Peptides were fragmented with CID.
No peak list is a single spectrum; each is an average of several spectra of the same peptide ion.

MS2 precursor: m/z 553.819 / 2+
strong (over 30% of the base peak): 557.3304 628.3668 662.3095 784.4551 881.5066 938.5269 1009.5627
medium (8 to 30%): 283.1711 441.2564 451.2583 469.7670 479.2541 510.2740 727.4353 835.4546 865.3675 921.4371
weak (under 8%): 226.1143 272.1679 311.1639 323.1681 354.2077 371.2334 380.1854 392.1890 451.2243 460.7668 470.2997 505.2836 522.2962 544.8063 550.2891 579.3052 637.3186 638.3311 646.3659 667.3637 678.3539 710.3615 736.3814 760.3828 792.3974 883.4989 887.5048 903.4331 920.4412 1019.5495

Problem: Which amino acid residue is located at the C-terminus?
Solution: Residue: arginine (R).

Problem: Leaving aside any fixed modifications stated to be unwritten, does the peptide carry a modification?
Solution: No.

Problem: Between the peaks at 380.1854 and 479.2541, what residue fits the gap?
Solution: Observed 99.0687, residue mass 99.0684, matched to valine (V).

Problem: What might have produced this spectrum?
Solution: PAGPGVASVVPR
Conf.: almost certain

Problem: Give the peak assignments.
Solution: 226.1143 b3; 272.1679 y2; 311.1639 int(GPGV); 323.1681 b4; 354.2077 y3-NH3; 371.2334 y3; 380.1854 b5; 441.2564 y9++; 451.2583 a6; 460.7668 y10-H2O++; 469.7670 y10++; 470.2997 y4; 479.2541 b6; 505.2836 y11++; 522.2962 a7; 544.8063 parent-H2O++; 550.2891 b7; 557.3304 y5; 628.3668 y6; 637.3186 b8; 638.3311 b8 M+1; 727.4353 y7; 736.3814 b9; 784.4551 y8; 835.4546 b10; 881.5066 y9; 938.5269 y10; 1009.5627 y11

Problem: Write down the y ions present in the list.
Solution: y2, y3, y4, y5, y6, y7, y8, y9, y10 and y11.

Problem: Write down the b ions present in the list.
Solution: b3, b4, b5, b6, b7, b8, b9 and b10.